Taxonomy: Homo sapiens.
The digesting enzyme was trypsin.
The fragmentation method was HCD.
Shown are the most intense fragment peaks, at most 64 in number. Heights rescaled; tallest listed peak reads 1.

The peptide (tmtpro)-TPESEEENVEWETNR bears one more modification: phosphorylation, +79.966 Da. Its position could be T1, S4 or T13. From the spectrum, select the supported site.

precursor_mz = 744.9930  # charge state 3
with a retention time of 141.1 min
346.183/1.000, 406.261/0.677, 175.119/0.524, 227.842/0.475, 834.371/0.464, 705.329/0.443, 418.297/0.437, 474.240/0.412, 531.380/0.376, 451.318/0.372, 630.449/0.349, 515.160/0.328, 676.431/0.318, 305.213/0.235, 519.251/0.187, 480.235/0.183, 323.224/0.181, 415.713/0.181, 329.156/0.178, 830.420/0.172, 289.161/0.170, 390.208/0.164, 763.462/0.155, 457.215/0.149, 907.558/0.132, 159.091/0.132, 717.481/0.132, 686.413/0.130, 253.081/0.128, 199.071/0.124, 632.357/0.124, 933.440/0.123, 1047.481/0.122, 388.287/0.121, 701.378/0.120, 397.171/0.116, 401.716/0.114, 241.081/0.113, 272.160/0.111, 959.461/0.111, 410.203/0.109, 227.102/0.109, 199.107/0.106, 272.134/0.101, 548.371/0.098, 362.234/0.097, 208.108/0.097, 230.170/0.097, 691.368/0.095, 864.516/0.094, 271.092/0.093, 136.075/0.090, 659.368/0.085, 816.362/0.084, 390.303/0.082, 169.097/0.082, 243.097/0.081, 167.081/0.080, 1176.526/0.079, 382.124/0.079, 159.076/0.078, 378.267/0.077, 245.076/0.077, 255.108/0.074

The ions b1 at 406.261 and b3 at 632.357 fit S4 and not T1. The modification must be on S4, not on T13, to fit y4 at 519.251, y5 at 705.329 and y6 at 834.371. The peptide is (tmtpro)-TPES(ph)EEENVEWETNR; the site is S4.

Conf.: 99%
Explained peaks: y1 at 175.119 | y2 at 289.161 | y3 at 390.208 | y4 at 519.251 | y5 at 705.329 | y6 at 834.371 | y7 at 933.440 | y8 at 1047.481 | y9 at 1176.526 | b1 at 406.261 | b3 at 632.357 | y2-NH3 at 272.134 | y6-H2O at 816.362 | b4-H3PO4 at 701.378 | b5-H3PO4 at 830.420 | b6-H3PO4 at 959.461 | a1 at 378.267 | Imm-W at 159.091 | cleaved tag at 305.213